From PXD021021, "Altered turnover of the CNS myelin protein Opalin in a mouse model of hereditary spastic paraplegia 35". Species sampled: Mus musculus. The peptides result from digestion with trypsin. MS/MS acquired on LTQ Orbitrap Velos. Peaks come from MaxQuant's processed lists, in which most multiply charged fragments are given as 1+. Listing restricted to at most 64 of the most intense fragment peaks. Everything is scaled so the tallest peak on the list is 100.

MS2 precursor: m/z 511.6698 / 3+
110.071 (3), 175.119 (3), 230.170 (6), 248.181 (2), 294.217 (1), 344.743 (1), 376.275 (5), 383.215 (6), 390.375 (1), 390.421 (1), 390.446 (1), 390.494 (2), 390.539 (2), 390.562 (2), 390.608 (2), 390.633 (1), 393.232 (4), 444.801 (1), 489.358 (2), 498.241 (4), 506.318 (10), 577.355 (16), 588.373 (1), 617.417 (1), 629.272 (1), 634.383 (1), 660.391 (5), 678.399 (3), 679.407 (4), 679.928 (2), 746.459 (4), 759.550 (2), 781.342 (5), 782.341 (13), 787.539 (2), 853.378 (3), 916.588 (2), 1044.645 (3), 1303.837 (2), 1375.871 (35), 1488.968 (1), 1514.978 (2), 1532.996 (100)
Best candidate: [TMT6plex]-K[TMT6plex]TVEQLK[TMT6plex] - fairly confident
Mods: a TMT 6/10/11-plex tag on the N-terminus, a TMT 6/10/11-plex tag on K1 and a TMT 6/10/11-plex tag on K7 | Mass error: -2.0 ppm | Explained intensity: 48% | Bond coverage: 6 of 6 | Protein: Guanine nucleotide-binding protein G(I)/G(S)/G(O) subunit gamma-8 (Gng8, P63078) | Location: 13-19 | Stretches of unproven order: none
Fragment ions:
ion	m/z
precursor	1532.996
intact tag	230.170
y1	376.275
y4	746.459
b5	1044.645
b4	916.588
b3	787.539
y2	489.358
a3	759.550
b2(2+)	344.743
y3	617.417
b1(2+)	294.217